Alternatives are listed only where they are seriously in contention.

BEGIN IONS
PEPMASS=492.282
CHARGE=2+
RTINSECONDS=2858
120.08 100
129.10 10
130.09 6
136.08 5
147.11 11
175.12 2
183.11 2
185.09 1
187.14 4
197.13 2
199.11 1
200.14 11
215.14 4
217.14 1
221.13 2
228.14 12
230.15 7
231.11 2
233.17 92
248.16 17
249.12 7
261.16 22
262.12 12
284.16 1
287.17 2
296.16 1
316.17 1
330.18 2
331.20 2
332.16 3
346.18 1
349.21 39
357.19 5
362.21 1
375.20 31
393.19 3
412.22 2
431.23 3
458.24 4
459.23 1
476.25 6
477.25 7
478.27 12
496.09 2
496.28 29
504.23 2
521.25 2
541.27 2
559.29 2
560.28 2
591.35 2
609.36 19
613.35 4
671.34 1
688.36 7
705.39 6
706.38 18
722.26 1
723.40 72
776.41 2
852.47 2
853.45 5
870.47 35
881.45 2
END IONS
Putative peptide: IFNLFTTK
Conf.: 0.99
Molecular formula: C48H74N10O12; Theoretical neutral mass: 982.5488 Da; Bond coverage: 7 of 7; Species: Homo sapiens; Observed mass: 982.549 Da
Ion assignments: y1 = 147.11; y2 = 248.16; y3 = 349.21; y4 = 496.28; y5 = 609.36; y6 = 723.40; y6++ = 362.21; y7 = 870.47; b2 = 261.16; b3 = 375.20; y1-H2O = 129.10; y1-NH3 = 130.09; y2-H2O = 230.15; y3-H2O = 331.20; y4-H2O = 478.27; y5-H2O = 591.35; y6-H2O = 705.39; y6-NH3 = 706.38; y7-H2O = 852.47; y7-NH3 = 853.45; b3-H2O = 357.19; a2 = 233.17; internal NL-CO = 200.14; internal FT-CO = 221.13; internal NL = 228.14; internal FT-H2O = 231.11; internal FT = 249.12; internal FN = 262.12; internal NLFT = 476.25; Imm-F = 120.08

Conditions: The sample analysed here came from Homo sapiens. Fragmentation was carried out by HCD.